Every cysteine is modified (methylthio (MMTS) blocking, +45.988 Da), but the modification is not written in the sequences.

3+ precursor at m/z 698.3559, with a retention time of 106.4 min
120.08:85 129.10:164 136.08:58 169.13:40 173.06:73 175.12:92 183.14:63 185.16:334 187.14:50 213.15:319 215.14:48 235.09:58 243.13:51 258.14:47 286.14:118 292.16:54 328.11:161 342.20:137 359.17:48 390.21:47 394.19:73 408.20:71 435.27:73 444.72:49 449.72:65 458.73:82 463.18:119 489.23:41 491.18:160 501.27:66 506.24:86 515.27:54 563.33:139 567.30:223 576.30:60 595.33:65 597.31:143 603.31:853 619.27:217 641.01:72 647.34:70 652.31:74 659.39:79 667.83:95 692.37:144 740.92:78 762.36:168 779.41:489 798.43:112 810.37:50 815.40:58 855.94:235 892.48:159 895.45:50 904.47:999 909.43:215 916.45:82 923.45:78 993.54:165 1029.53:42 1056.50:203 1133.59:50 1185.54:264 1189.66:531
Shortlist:
1. GDLPDDYKPVTISEQFIR, probability 0.99
Modified residues: none | Theoretical neutral mass: 2092.0477 Da | Intensity explained: 55% | Cleavages seen: 13 of 17 | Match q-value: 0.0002 | Protein: Basement membrane proteoglycan (HPBE_LOCUS6494, A0A183FI25) | Organism: Heligmosomoides polygyrus | Neutral mass: 2092.046 Da | Order taken from the database: G1-D2, Y7-K8, P9-V10, F16-I17
Fragment matches: 175.12: y1, 435.27: y3, 563.33: y4, 692.37: y5, 779.41: y6, 390.21: y6^2+, 892.48: y7, 993.54: y8, 1189.66: y10, 595.33: y10^2+, 740.92: y12^2+, 798.43: y13^2+, 855.94: y14^2+, 904.47: y15^2+, 603.31: y15^3+, 641.01: y16^3+, 286.14: b3, 292.16: int. YK, 328.11: int. PDD, 491.18: int. PDDY, 619.27: int. PDDYK, 120.08: F immonium, 136.08: Y immonium
Further peaks fit a co-eluting peptide: VLEFFDAAAGETK, charge 2, m/z 699.35; its peaks: 342.20: b3, 576.30: y6, 647.34: y7, 762.36: y8, 909.43: y9, 1056.50: y10, 1185.54: y11

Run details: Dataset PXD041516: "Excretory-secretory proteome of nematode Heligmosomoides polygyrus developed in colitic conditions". The material is from Heligmosomoides polygyrus bakeri. Recorded for this sample: material: excretory-secretory products; time: L4 stage (6 days post infection). Protease for the digest: trypsin. Acquisition was done on LTQ Orbitrap Elite.